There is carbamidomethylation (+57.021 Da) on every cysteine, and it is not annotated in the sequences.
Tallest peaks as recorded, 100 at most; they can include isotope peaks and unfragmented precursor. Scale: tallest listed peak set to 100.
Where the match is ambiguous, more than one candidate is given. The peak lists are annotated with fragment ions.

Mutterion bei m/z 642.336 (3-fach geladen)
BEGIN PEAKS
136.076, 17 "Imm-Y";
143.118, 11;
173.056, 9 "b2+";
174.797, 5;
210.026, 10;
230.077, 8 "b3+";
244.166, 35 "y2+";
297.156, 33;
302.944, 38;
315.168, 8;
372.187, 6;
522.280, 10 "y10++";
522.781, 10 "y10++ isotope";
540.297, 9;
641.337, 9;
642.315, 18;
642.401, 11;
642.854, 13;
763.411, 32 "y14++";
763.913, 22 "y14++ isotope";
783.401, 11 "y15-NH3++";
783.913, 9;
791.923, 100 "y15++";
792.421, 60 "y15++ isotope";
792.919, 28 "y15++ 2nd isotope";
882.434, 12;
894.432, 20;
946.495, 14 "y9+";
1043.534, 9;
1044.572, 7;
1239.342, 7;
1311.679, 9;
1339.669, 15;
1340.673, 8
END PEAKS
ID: GDGIGPTRQPPSQGLGYPK
Chance of being right: 90%
Other contenders: -
Mods: none | Elemental formula: C84H133N25O27 | Monoisotopic mass: 1923.9803 Da | Species: Homo sapiens | Order not shown by the fragments: G1-D2, P6-Q9, P11-Y17, P18-K19

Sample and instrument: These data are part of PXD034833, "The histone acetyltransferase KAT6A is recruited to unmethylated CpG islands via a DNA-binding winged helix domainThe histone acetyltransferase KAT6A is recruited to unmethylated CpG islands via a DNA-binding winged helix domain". This sample is of Homo sapiens origin. The proteins had been digested by trypsin. Instrument: Q Exactive HF; fragmentation: HCD.